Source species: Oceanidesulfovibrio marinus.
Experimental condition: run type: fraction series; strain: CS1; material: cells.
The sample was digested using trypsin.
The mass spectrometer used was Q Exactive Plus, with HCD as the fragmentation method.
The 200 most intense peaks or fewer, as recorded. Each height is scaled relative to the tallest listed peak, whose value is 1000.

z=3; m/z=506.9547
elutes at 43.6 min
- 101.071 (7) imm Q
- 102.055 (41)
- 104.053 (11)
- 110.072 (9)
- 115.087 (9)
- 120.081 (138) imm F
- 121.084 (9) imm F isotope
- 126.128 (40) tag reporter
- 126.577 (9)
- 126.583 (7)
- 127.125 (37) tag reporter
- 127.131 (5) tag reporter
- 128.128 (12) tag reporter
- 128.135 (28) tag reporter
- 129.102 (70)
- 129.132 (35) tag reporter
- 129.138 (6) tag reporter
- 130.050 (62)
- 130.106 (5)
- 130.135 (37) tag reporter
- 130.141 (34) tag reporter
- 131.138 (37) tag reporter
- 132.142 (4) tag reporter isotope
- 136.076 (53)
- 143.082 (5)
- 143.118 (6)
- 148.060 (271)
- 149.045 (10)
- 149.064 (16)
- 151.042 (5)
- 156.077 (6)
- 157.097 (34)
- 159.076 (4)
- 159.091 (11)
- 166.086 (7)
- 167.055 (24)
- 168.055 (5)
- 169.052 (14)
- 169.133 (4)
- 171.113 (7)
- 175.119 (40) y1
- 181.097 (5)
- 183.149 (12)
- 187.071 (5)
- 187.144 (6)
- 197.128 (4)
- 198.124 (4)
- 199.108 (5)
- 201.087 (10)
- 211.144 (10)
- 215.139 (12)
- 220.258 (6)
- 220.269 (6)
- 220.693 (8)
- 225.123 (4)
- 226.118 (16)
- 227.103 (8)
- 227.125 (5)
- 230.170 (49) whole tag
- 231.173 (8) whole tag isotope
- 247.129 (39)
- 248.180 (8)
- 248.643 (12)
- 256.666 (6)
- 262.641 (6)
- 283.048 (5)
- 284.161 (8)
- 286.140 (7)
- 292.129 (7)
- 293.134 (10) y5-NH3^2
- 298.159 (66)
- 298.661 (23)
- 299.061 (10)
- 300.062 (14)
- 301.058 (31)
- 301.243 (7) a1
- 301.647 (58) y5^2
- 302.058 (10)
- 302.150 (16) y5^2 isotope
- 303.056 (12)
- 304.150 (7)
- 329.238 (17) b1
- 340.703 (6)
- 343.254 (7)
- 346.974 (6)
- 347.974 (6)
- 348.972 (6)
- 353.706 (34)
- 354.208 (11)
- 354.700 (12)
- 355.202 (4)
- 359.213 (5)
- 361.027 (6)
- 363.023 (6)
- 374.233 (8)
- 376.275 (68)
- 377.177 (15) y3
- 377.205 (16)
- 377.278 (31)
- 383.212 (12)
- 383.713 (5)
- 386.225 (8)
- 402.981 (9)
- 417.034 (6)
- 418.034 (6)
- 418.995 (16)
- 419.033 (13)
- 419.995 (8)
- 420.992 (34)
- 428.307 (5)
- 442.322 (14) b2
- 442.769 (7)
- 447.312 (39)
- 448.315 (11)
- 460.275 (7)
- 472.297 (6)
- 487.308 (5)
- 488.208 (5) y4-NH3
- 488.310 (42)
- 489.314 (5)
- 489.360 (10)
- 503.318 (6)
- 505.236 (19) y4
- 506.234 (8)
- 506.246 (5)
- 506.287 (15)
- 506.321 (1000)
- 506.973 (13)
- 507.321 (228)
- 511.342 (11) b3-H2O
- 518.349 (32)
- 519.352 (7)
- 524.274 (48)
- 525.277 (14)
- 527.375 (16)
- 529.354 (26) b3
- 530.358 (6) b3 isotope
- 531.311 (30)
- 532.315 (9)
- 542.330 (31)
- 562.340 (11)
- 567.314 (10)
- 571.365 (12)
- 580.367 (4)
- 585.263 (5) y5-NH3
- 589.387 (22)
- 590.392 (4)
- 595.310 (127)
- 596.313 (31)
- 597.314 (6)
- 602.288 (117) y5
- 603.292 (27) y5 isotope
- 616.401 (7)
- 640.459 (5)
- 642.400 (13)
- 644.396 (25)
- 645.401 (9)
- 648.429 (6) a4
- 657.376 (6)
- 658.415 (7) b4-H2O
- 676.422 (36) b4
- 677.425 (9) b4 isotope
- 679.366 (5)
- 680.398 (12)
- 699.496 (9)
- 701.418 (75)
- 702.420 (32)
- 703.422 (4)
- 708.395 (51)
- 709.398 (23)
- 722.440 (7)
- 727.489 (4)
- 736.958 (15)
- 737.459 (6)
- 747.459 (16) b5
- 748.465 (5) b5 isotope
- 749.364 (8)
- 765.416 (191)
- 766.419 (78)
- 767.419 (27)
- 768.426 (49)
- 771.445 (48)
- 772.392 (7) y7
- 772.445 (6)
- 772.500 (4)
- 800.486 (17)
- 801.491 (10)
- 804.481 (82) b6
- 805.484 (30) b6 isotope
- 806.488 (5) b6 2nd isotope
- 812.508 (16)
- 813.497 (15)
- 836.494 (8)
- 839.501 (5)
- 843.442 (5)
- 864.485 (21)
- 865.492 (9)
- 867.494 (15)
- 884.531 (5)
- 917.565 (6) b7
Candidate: (tmt)-VLSFAGLPQSDR (0.99)
PTMs: a TMT 6/10/11-plex tag on the N-terminus | Chemical formula: C65[13C]4H112N17[15N]O20 | Monoisotopic mass: 1517.8405 Da | Matched intensity: 21% | Bond coverage: 10 of 11 | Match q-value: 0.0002 | Measured neutral mass: 1517.842 Da
Likely interfering peptide: (tmt)-M(ox)FAIGVE, 2+, precursor 506.27. Ions: y1 148.060, y2 247.129, y3 304.150, b2 524.274, b3 595.310, b4 708.395, b5 765.416, b6 864.485